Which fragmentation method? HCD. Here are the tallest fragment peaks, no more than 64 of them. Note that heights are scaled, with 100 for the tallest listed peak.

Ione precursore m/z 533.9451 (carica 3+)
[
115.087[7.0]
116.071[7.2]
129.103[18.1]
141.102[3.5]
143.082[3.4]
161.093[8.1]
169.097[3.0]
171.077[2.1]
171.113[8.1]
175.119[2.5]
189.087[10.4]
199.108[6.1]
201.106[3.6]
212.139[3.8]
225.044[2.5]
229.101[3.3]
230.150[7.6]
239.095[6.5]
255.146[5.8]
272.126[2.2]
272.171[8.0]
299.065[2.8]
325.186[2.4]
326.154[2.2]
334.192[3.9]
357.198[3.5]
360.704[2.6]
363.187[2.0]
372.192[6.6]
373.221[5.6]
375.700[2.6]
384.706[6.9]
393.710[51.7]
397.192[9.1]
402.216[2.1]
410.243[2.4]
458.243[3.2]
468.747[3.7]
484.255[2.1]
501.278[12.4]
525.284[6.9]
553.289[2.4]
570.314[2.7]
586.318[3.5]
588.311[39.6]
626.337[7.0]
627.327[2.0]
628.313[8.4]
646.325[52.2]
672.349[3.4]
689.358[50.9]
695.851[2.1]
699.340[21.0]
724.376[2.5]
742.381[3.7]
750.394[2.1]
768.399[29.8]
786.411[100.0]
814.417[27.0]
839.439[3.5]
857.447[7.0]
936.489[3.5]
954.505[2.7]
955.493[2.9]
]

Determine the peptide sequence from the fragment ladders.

The precursor sits at m/z 533.9451 with charge 3+, so the neutral mass is 1598.813 Da.

Beginning at water plus a proton (19.018), read the y ions from the C-terminus:
y1 175.119: +156.101 = R
y2 272.171: +97.052 = P
y3 373.221: +101.050 = T
y4 501.278: +128.057 = Q
y5 588.311: +87.033 = S
y6 689.358: +101.047 = T
y7 786.411: +97.053 = P
y8 857.447: +71.036 = A
y9 954.505: +97.058 = P
Going from the last y ion to the whole peptide (MH+): 645.32 = residues left unassigned

b series (read from the N-terminus; start 1.007, a proton):
b2 189.087: +188.080 = possibly G + M, or S + T (order not shown)
b? 646.325: +457.238 = residues left unassigned
b? 814.417: +168.092 = possibly A + P (order not shown)

That gives (188.080 Da)(457.238 Da)PAPTSQTPR; these steps do not settle the rest.

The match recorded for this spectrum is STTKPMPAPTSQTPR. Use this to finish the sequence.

- ST: calculated 188.080, observed 188.080
- TKPM: calculated 457.236, observed 457.238
Total: 1598.809 Da calculated, 1598.813 Da from the precursor.

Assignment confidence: secure
Peak annotations: 786.41: y7, 646.33: b6, 393.71: y7++, 689.36: y6, 588.31: y5, 768.40: y7-H2O, 814.42: b8, 501.28: y4, 189.09: b2, 397.19: internal PMPA, 628.31: b6-H2O, 161.09: a2, 171.11: internal PT-CO, 272.17: y2, 230.15: internal TK, 857.45: y8, 384.71: y7-H2O++, 372.19: b7++, 199.11: internal PT, 255.15: y2-NH3, 373.22: y3, 212.14: internal TK-H2O, 468.75: y9-H2O++, 201.11: b4-NH3++, 141.10: internal PA-CO, 936.49: y9-H2O, 357.20: internal KPM, 839.44: y8-H2O, 229.10: internal PM, 458.24: internal TKPM, 169.10: internal PA, 954.51: y9, 175.12: y1, 272.13: b3-H2O, 326.15: internal PMP, 484.26: y4-NH3, 171.08: b2-H2O, 363.19: b7-H2O++